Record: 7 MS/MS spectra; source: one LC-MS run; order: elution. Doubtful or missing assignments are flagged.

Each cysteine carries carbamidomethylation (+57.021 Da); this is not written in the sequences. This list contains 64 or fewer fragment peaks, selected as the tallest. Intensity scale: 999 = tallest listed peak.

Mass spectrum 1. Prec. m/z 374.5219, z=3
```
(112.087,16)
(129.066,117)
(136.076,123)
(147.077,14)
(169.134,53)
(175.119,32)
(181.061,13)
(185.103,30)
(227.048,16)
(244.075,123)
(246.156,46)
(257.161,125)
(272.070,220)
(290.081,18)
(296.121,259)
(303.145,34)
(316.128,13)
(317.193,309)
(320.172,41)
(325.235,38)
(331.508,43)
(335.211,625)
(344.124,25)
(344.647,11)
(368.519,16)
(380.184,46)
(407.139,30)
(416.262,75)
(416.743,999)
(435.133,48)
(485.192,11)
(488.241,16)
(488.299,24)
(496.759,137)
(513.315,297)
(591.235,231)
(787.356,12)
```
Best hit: ECYRPVAAR
Match probability: 99%
Modified residues: only the fixed ones
Fragment annotation:
imm(R-17): 112.09
imm(Y): 136.08
y1: 175.12
y2: 246.16
y5(2+): 257.16
b2-18: 272.07
b2: 290.08
b4-18(2+): 296.12
y3: 317.19
internal-YR: 320.17
y8(3+): 331.51
y6(2+): 335.21
b5-18(2+): 344.65
precursor-18(3+): 368.52
y4: 416.26
y7(2+): 416.74
b3-18: 435.13
y8-17(2+): 488.24
y8(2+): 496.76
y5: 513.32
b4-18: 591.24
b6-18: 787.36

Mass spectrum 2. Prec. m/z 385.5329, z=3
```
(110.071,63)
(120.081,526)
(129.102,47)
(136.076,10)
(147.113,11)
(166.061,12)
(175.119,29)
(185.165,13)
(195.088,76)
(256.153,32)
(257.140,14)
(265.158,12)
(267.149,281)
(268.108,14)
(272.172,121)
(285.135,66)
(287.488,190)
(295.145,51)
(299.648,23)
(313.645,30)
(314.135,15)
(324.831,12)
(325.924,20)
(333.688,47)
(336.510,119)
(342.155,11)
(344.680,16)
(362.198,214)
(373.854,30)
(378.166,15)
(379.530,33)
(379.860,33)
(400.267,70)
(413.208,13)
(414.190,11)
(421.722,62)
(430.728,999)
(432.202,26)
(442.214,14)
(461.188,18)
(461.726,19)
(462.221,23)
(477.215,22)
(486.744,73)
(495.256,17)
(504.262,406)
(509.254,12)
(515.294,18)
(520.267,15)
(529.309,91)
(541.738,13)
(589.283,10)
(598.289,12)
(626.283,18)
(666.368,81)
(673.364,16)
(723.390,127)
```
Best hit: FFHGHEKPR
Match probability: 99%
Modified residues: none
Fragment annotation:
imm(H): 110.07
imm(F): 120.08
y1: 175.12
internal-HG: 195.09
y4-18(2+): 256.15
internal-FH-28: 257.14
y4(2+): 265.16
a2: 267.15
y2: 272.17
internal-FH: 285.14
y7(3+): 287.49
b2: 295.15
b5(2+): 313.65
y5(2+): 333.69
y8(3+): 336.51
internal-FHG: 342.16
y6(2+): 362.20
b6(2+): 378.17
precursor-18(3+): 379.53
precursor-17(3+): 379.86
y3: 400.27
b3-18: 414.19
y7-18(2+): 421.72
y7(2+): 430.73
b3: 432.20
b7(2+): 442.21
internal-HGHE: 461.19
y8-18(2+): 495.26
y8(2+): 504.26
y4: 529.31
a5: 598.29
b5: 626.28
y5: 666.37
y6: 723.39

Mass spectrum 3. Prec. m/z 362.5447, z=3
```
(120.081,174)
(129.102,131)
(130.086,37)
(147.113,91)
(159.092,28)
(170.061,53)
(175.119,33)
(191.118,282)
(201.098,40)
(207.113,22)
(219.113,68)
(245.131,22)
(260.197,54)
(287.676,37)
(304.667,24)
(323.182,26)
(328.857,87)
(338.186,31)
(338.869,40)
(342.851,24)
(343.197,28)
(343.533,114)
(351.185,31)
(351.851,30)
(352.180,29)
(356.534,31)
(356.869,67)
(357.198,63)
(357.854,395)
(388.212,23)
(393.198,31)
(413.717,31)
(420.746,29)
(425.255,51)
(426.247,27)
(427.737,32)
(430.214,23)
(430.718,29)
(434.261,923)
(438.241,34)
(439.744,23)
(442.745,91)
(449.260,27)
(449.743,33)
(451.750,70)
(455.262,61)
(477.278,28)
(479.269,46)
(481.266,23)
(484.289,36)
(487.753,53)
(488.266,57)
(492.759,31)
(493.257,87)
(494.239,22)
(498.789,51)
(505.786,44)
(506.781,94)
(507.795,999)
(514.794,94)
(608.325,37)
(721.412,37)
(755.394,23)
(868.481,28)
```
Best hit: AFNRISHLK
Match probability: 99%
Modified residues: none
Fragment annotation:
imm(F): 120.08
y1-18: 129.10
y1-17: 130.09
y1: 147.11
a2: 191.12
b2: 219.11
b4(2+): 245.13
y2: 260.20
y8(3+): 338.87
precursor-17(3+): 356.87
b7(2+): 413.72
y7-18(2+): 425.26
y7(2+): 434.26
y4: 484.29
y8-18(2+): 498.79
y8(2+): 507.80

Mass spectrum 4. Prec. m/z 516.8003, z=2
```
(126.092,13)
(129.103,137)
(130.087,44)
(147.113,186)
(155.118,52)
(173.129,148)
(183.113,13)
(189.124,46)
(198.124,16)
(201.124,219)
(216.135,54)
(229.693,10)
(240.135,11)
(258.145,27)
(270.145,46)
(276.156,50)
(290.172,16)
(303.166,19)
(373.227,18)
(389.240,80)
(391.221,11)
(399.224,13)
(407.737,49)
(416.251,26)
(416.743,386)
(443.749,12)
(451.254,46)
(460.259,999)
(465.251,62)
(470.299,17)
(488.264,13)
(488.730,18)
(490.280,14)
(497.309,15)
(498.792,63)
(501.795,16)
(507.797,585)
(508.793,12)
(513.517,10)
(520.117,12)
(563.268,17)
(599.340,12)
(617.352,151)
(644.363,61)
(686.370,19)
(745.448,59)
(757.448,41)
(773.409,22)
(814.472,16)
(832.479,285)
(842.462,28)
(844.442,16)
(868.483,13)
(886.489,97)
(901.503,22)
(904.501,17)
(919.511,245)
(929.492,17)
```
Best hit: ISSKVELEK
Match probability: 99%
Modified residues: none
Fragment annotation:
y1-18: 129.10
y1-17: 130.09
y1: 147.11
a2: 173.13
b2-18: 183.11
internal-SK-18: 198.12
b2: 201.12
internal-SK: 216.14
y2-18: 258.15
b3-18: 270.15
y2: 276.16
internal-SSK: 303.17
y6(2+): 373.23
y3: 389.24
b4-17: 399.22
y7-18(2+): 407.74
b4: 416.25
y7(2+): 416.74
b8(2+): 443.75
y8-18(2+): 451.25
y8(2+): 460.26
internal-KVEL: 470.30
b5-18: 497.31
precursor-18(2+): 507.80
y5-18: 599.34
y5: 617.35
b6: 644.36
y6: 745.45
b7: 757.45
y7-18: 814.47
y7: 832.48
b8-18: 868.48
b8: 886.49
y8-18: 901.50
y8: 919.51

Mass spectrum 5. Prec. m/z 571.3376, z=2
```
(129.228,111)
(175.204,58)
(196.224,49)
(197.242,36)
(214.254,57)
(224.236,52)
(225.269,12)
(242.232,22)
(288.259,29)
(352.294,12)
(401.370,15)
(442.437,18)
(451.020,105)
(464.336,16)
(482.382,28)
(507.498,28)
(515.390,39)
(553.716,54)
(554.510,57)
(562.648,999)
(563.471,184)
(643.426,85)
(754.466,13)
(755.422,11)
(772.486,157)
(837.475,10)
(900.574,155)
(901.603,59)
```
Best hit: QLKEQNIIR
Match probability: 60%
Fragment annotation: none

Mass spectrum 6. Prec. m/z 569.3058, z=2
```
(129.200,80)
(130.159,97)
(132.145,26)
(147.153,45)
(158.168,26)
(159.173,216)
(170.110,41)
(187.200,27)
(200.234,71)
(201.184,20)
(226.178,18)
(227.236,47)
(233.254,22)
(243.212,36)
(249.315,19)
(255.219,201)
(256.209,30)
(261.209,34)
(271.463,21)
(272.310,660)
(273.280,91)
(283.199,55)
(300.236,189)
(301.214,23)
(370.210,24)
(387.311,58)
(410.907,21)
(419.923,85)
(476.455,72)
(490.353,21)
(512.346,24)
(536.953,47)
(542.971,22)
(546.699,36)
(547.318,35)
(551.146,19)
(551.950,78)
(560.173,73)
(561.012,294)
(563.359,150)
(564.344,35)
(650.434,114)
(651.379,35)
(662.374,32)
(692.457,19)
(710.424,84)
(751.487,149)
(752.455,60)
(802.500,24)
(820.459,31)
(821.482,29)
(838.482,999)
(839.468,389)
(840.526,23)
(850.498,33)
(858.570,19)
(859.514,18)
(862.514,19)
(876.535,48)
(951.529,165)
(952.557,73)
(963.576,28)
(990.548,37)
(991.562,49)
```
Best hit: WLSTSPYRK
Match probability: 60%
Fragment annotation:
y8: 951.53

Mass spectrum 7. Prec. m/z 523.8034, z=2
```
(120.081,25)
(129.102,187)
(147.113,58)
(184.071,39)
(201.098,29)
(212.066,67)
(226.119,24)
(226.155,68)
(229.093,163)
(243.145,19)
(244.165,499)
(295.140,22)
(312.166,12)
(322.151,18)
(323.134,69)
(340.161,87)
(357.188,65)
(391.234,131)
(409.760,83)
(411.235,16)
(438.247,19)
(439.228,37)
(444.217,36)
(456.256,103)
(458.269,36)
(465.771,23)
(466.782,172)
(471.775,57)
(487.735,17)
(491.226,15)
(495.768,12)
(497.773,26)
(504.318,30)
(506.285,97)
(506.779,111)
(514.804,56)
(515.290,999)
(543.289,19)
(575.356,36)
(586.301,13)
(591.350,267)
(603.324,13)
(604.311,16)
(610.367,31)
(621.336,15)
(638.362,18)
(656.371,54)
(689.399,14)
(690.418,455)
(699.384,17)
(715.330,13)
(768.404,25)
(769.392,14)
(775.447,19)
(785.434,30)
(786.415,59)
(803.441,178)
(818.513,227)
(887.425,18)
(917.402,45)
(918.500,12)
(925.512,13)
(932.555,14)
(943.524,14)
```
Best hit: NNKVSIFPK
Match probability: 99%
Modified residues: none
Fragment annotation:
imm(F): 120.08
y1-18: 129.10
y1: 147.11
a2: 201.10
b2-17: 212.07
y2-18: 226.16
b2: 229.09
internal-NK: 243.15
y2: 244.17
b3-17: 340.16
b3: 357.19
y3: 391.23
y7(2+): 409.76
b4-18: 438.25
b4-17: 439.23
b4: 456.26
y8-17(2+): 458.27
y8(2+): 466.78
y4: 504.32
precursor-17(2+): 515.29
b5: 543.29
y5: 591.35
b6-18: 638.36
b6: 656.37
y6: 690.42
a7: 775.45
b7-18: 785.43
b7-17: 786.42
b7: 803.44
y7: 818.51
y8: 932.56

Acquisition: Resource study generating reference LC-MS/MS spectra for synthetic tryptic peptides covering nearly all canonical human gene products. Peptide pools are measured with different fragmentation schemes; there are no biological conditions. Recorded for this sample: run type: standard. Dissociation method: HCD. No biological sample was used; the peptides were synthesised.